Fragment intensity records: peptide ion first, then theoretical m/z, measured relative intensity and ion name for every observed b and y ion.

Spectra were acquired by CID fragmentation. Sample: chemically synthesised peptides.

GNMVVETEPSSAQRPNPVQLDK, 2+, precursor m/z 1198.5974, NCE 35
375.224 1 y3
402.181 2 b4
501.249 2 b5
503.282 4 y4
602.351 1 y5
630.292 3 b6
699.404 11 y6
731.339 2 b7
743.851 2 b14(2+)
768.910 10 y14(2+)
813.446 1 y7
833.431 2 y15(2+)
860.382 6 b8
883.955 16 y16(2+)
910.499 13 y8
947.460 2 b18(2+)
948.477 11 y17(2+)
998.011 14 y18(2+)
1011.489 2 b19(2+)
1047.545 8 y19(2+)
1066.600 10 y9
1068.031 6 b20(2+)
1113.065 7 y20(2+)
1125.545 15 b21(2+)
1170.087 1 y21(2+)
1265.696 7 y11
1330.594 2 b13
1352.728 7 y12
1439.760 4 y13
1486.695 22 b14
1536.813 100 y14
1665.855 14 y15
1697.791 16 b16
1766.903 15 y16
1893.912 11 b18
1895.946 11 y17
1995.014 7 y18

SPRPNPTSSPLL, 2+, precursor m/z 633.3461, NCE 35
245.186 3 y2
341.193 7 b3
342.239 43 y3
429.271 18 y4
462.730 3 b9(2+)
511.257 16 b10(2+)
516.303 3 y5
541.304 3 y10(2+)
552.289 17 b5
567.799 100 b11(2+)
649.342 1 b6
714.403 12 y7
750.389 15 b7
837.421 28 b8
924.453 72 b9
925.499 30 y9
1134.590 2 b11

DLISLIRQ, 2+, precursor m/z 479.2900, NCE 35
147.076 13 y1
229.118 36 b2
303.178 26 y2
342.202 41 b3
365.235 26 y6(2+)
406.255 5 b7(2+)
416.262 64 y3
421.777 5 y7(2+)
429.234 15 b4
529.346 15 y4
542.318 21 b5
616.378 100 y5
655.403 21 b6
729.462 31 y6
811.504 44 b7

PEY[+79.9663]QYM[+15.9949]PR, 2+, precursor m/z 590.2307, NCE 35
175.119 5 y1
227.103 6 b2
272.172 17 y2
355.668 3 y5(2+)
419.207 6 y3
470.132 10 b3
477.183 6 y6(2+)
541.704 22 y7(2+)
582.270 100 y4
598.191 2 b4
710.329 4 y5
761.254 5 b5
908.290 9 b6
953.359 25 y6
1005.342 5 b7
1082.401 2 y7

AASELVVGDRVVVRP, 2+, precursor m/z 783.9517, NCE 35
472.240 1 b5
569.377 1 y5
571.309 2 b6
604.877 6 y11(2+)
670.377 24 b7
712.915 8 y13(2+)
725.478 8 y6
726.420 100 b14(2+)
748.433 1 y14(2+)
842.425 2 b9
1095.663 2 y10
1097.595 1 b11
1196.663 1 b12
1295.732 2 b13
1451.833 2 b14

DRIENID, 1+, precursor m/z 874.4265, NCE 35
272.135 1 b2
385.219 1 b3
514.262 18 b4
628.305 18 b5
741.389 46 b6
759.400 100 y6

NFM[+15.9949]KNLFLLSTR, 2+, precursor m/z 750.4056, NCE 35
276.167 4 y2
363.199 7 y3
409.154 4 b3
476.283 9 y4
537.249 2 b4
546.332 6 y9(2+)
589.367 13 y5
612.826 4 b10(2+)
619.850 15 y10(2+)
651.292 6 b5
663.350 4 b11(2+)
693.384 100 y11(2+)
736.435 19 y6
764.376 4 b6
849.519 9 y7
911.444 4 b7
963.562 30 y8
1024.528 4 b8
1091.657 11 y9
1137.613 6 b9
1224.645 4 b10
1238.693 4 y10
1325.692 4 b11

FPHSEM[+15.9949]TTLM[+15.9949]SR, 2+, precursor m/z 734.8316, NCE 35
604.260 16 b10(2+)
612.771 100 y10(2+)
623.318 1 y5
661.297 3 y11(2+)
871.401 1 y7
1000.444 3 y8
1087.476 4 y9
1224.535 1 y10

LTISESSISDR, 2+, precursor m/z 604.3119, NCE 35
175.119 3 y1
215.139 19 b2
290.146 9 y2
328.223 3 b3
377.178 49 y3
397.188 8 y7(2+)
415.255 11 b4
490.262 24 y4
497.246 61 y9(2+)
544.298 23 b5
547.770 13 y10(2+)
577.294 49 y5
631.330 8 b6
664.326 80 y6
718.362 4 b7
793.369 42 y7
831.446 8 b8
880.401 100 y8
918.478 4 b9
993.485 72 y9
1033.505 4 b10
1094.532 4 y10

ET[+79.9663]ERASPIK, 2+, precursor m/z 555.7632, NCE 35
258.163 3 y5(2+)
260.197 2 y2
298.607 3 b4(2+)
311.064 11 b2
334.126 1 b5(2+)
336.214 15 y6(2+)
357.250 24 y3
400.735 100 y7(2+)
426.168 33 b7(2+)
440.106 13 b3
444.282 22 y4
482.710 11 b8(2+)
491.242 22 y8(2+)
515.319 27 y5
596.208 2 b4
667.245 10 b5
671.420 10 y6
754.277 7 b6
800.462 10 y7
851.329 2 b7
964.414 15 b8
981.477 2 y8

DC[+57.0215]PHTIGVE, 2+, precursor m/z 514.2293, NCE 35
148.060 7 y1
247.129 4 y2
276.065 29 b2
304.150 11 y3
328.174 1 y6(2+)
362.658 1 b6(2+)
391.169 2 b7(2+)
417.234 8 y4
440.703 50 b8(2+)
456.716 12 y8(2+)
611.224 3 b5
655.341 2 y6
724.308 17 b6
752.394 100 y7
781.330 10 b7
880.398 65 b8

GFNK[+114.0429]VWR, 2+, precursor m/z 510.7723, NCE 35
175.119 19 y1
205.097 8 b2
319.140 3 b3
351.706 4 y4(2+)
361.198 100 y2
408.727 79 y5(2+)
460.267 57 y3
482.262 21 y6(2+)
561.278 25 b4
660.346 57 b5
702.405 27 y4
816.448 26 y5
846.426 30 b6

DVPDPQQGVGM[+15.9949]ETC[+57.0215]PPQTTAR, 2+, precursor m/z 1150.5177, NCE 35
770.416 29 y7
780.352 1 b7
930.446 5 y8
936.442 4 b9
937.430 45 y17(2+)
1031.494 3 y9
1043.470 100 y19(2+)
1093.004 3 y20(2+)
1160.536 2 y10
1269.542 1 b12
1307.572 1 y11
1364.593 11 y12
1370.589 2 b13
1463.662 2 y13
1520.683 6 y14
1530.620 11 b14
1648.742 2 y15

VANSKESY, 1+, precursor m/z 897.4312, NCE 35
285.156 4 b3
372.188 20 b4
500.283 29 b5
526.251 14 y4
613.283 18 y5
629.325 100 b6
716.357 73 b7
727.326 21 y6
798.363 4 y7